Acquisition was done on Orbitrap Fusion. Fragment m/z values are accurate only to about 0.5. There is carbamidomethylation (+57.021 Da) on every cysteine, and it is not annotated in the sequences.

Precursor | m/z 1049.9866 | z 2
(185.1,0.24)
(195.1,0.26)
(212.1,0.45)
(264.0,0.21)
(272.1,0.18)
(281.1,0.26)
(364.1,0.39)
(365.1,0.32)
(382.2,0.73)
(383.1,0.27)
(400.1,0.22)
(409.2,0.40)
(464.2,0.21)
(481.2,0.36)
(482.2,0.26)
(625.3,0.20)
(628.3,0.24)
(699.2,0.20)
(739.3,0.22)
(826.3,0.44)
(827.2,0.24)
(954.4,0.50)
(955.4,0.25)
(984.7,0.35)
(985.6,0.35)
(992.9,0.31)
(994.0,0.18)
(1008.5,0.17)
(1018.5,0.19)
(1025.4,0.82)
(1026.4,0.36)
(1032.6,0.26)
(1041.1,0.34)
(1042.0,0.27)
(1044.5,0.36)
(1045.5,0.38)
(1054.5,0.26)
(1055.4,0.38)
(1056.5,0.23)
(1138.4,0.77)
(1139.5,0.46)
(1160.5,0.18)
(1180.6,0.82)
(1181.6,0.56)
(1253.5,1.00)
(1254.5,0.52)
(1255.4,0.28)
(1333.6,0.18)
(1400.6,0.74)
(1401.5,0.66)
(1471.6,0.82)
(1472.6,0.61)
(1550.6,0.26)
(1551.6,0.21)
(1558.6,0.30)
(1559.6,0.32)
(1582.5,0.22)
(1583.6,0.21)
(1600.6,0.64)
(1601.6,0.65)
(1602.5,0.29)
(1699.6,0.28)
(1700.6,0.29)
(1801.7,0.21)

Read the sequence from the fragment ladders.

The neutral mass calculated from the precursor m/z 1049.9866 and charge 2+ is 2097.959 Da.

Here is the y series, read from the C-terminus and starting from water plus a proton (19.018):
y? 185.1: +166.1 = residues left unassigned
y? 272.1: +87.0 = S
y? 409.2: +137.1 = H
y? 625.3: +216.1 = a mass that would fit D + T, or E + S
y? 739.3: +114.0 = N
y? 826.3: +87.0 = S
y? 954.4: +128.1 = K/Q
y? 1025.4: +71.0 = A
y? 1138.4: +113.0 = L/I
y? 1253.5: +115.1 = D
y? 1400.6: +147.1 = F
y? 1471.6: +71.0 = A
y? 1600.6: +129.0 = E
y? 1699.6: +99.0 = V
Subtracting the last y ion from MH+: 399.4 = residues left unassigned

b series, N-terminal residue first, counted from a proton (1.007):
b2 212.1: +211.1 = a mass that would fit N + P
b4 400.1: +188.0 = a mass that would fit G + M, or S + T
b6 628.3: +228.2 = a mass that would fit D + L/I, or E + V, or M + P, or N + N
b7 699.2: +70.9 = A

Putting the steps together: <211.1><188.0>VEAFDLA(K/Q)SN<216.1>HS<166.1>. This is not a full sequence. Each L may be isoleucine.

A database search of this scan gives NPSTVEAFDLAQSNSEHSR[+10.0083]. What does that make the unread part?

211.1 = NP (calculated 211.096)
188.0 = ST (calculated 188.080)
216.1 = SE (calculated 216.075)
166.1 = R[+10.0083] (calculated 166.109)
The whole peptide comes to 2097.959 Da, against 2097.959 measured.

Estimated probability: 0.99
Identified fragments: 185.1 -> y1, 195.1 -> b2-NH3, 212.1 -> b2, 272.1 -> y2, 281.1 -> b3-H2O, 382.2 -> b4-H2O, 400.1 -> b4, 409.2 -> y3, 481.2 -> b5-H2O, 625.3 -> y5, 628.3 -> b6, 699.2 -> b7, 739.3 -> y6, 826.3 -> y7, 827.2 -> y7 M+1, 954.4 -> y8, 955.4 -> y8 M+1, 992.9 -> y18++, 1025.4 -> y9, 1026.4 -> y9 M+1, 1041.1 -> parent-H2O++, 1138.4 -> y10, 1139.5 -> y10 M+1, 1253.5 -> y11, 1254.5 -> y11 M+1, 1400.6 -> y12, 1401.5 -> y12 M+1, 1471.6 -> y13, 1472.6 -> y13 M+1, 1600.6 -> y14, 1601.6 -> y14 M+1, 1699.6 -> y15, 1700.6 -> y15 M+1